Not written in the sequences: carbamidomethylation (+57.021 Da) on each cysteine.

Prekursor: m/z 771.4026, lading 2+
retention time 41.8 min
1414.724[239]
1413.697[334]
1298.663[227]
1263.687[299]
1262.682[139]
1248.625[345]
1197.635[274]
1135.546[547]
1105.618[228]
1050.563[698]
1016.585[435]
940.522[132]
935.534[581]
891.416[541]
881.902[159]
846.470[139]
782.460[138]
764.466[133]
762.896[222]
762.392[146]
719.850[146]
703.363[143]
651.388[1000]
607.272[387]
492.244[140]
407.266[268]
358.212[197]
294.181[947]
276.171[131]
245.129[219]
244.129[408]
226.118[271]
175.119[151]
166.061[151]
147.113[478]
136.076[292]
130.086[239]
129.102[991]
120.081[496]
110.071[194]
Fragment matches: 147.113 = y1; 294.181 = y2; 407.266 = y3; 651.388 = y5; 764.466 = y6; 935.534 = y8; 1050.563 = y9; 1197.635 = y10; 1298.663 = y11; 1413.697 = y12; 244.129 = b2; 492.244 = b4; 607.272 = b5; 891.416 = b8; 1135.546 = b10; 1248.625 = b11; 129.102 = y1-18; 130.086 = y1-17; 276.171 = y2-18; 226.118 = b2-18; 762.392 = prec-18^2+; 762.896 = prec-17^2+; 245.129 = internal-PF; 358.212 = internal-LPF; 120.081 = F immonium
Assignment: KDTFN(+0.98)GNLPFLFK - 0.99
PTMs: deamidation on N5
Elemental formula: C74H108N16O20
Theoretical neutral mass: 1540.7926 Da
Precursor error: -1.3 ppm
Intensity explained: 77%
Backbone bonds with an ion: 10 of 12
From protein: Mannose-6-phosphate isomerase (MPI, P34949)
Location: 87-99
Order taken from the database: G6-N7, P9-F10

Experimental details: Source organism: Homo sapiens. Deep proteome profiling of two hepatocellular carcinoma cell lines, Hep3B and MHCC97H, for the Chinese Human Proteome Project covering chromosomes 1, 8 and 20. Each cell line lysate was digested and separated into 24 fractions, and each was analysed in two technical replicates. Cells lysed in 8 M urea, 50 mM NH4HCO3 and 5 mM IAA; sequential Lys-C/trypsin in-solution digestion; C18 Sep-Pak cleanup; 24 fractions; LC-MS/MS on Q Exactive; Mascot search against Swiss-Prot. The sample: run type: fraction series; strain: Hep3B; material: cells; health: hepatocellular carcinoma; method: Q Exactive, data-dependent LC-MS/MS; fraction: fraction 14. The method of fragmentation was HCD.